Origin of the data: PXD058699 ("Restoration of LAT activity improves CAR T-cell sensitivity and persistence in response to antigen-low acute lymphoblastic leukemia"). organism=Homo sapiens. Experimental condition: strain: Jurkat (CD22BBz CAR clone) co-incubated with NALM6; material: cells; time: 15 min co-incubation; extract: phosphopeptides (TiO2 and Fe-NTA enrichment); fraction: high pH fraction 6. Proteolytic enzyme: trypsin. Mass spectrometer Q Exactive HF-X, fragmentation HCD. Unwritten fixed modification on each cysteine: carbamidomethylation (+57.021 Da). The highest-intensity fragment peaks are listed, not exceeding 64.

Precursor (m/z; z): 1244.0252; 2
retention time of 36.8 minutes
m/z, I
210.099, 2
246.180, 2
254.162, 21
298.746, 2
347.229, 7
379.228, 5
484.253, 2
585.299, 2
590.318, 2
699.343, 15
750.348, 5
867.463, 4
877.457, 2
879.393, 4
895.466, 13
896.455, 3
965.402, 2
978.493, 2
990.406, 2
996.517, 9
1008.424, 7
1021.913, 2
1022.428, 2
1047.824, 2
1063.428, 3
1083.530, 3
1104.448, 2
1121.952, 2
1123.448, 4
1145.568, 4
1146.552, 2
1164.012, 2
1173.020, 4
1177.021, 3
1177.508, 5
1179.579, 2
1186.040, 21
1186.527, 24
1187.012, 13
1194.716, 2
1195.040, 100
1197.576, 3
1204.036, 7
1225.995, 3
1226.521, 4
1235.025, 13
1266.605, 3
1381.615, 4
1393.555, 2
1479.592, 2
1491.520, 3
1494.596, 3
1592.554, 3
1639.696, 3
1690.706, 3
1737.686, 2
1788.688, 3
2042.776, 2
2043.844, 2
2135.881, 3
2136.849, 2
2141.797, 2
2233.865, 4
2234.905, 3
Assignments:
1195.04	precursor-H3PO4 2+
254.16	b2
699.34	b6
895.47	b8
1235.03	precursor-H2O 2+
996.52	b9
347.23	y3
1008.42	y8
750.35	y6
1123.45	y9
879.39	y7
867.46	a8
2233.87	y19
1381.62	b13-H3PO4
1197.58	b11
1690.71	y15-H3PO4
1083.53	b10
2135.88	y19-H3PO4
1491.52	y12
1266.61	b12-H3PO4
1639.70	b15-H3PO4
1788.69	y15
1494.60	y13-H3PO4
1592.55	y13
484.25	b4
877.46	b8-H2O
1479.59	b13
246.18	y2
590.32	y5
585.30	b5
978.49	b9-H2O
1393.56	y12-H3PO4
1737.69	b15
1179.58	b11-H2O
990.41	y8-H2O
1021.91	b18-H3PO4 2+
Peptide call: RPTETNPVTSNS[+79.9663]DEECNETVK
Est. probability: 95%
Not ruled out: nothing close
Modified residues: phosphorylation on S12
Formula: C95H156N29O45PS
Monoisotopic mass: 2486.0268 Da
Precursor error: +3.6 ppm
Matched intensity: 67%
Bonds covered: 15 of 20
Protein: Transcriptional regulator ATRX (ATRX, P46100)
Position in protein: 666-686
Measured neutral mass: 2486.036 Da
Stretches of unproven order: R1-P2, T3-E4, P7-V8, N17-E18, V20-K21